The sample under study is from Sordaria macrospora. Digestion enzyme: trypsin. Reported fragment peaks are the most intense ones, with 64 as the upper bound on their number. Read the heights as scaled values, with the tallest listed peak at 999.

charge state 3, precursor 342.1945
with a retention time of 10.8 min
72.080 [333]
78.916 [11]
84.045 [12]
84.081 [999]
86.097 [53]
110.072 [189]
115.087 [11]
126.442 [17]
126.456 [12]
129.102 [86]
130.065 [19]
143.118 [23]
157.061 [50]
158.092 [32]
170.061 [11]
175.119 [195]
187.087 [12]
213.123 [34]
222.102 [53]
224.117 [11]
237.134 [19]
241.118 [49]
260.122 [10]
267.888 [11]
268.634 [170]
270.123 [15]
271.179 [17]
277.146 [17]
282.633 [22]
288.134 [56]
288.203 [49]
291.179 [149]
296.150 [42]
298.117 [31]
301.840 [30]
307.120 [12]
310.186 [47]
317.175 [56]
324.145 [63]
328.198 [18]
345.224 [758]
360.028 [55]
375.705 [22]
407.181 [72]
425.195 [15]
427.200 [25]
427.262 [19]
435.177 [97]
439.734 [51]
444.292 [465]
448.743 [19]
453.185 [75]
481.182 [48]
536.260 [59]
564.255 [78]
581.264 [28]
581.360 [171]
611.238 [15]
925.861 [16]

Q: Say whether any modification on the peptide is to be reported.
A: No, nothing to report.

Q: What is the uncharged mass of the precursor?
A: 1023.562 Da, which is the difference m/z − 1.00728 multiplied by 3.

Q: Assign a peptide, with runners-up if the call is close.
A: KEWHVGIR
Confidence in the match: 99%

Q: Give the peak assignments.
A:
| m/z | ion |
|---|---|
| 175.119 | y_1 |
| 288.203 | y_2 |
| 345.224 | y_3 |
| 444.292 | y_4 |
| 291.179 | y_5^2+ |
| 448.743 | y_7^2+ |
| 158.092 | y_1-NH3 |
| 271.179 | y_2-NH3 |
| 328.198 | y_3-NH3 |
| 427.262 | y_4-NH3 |
| 375.705 | y_6-NH3^2+ |
| 439.734 | y_7-H2O^2+ |
| 241.118 | b_2-NH3 |
| 427.200 | b_3-NH3 |
| 564.255 | b_4-NH3 |
| 282.633 | b_4-NH3^2+ |
| 237.134 | internal HV |
| 296.150 | internal WH-CO |
| 324.145 | internal WH |
| 435.177 | internal EWH-H2O |
| 453.185 | internal EWH |
| 72.080 | immonium V |
| 84.045 | immonium E-H2O |
| 84.081 | immonium K-NH3 |
| 86.097 | immonium L/I |
| 110.072 | immonium H |

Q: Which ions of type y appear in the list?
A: y1, y2, y3, y4, y5 and y7.

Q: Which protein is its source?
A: Glycylpeptide N-tetradecanoyltransferase (SMACR_07452, A0A8S8ZCQ8), residues 255 to 262.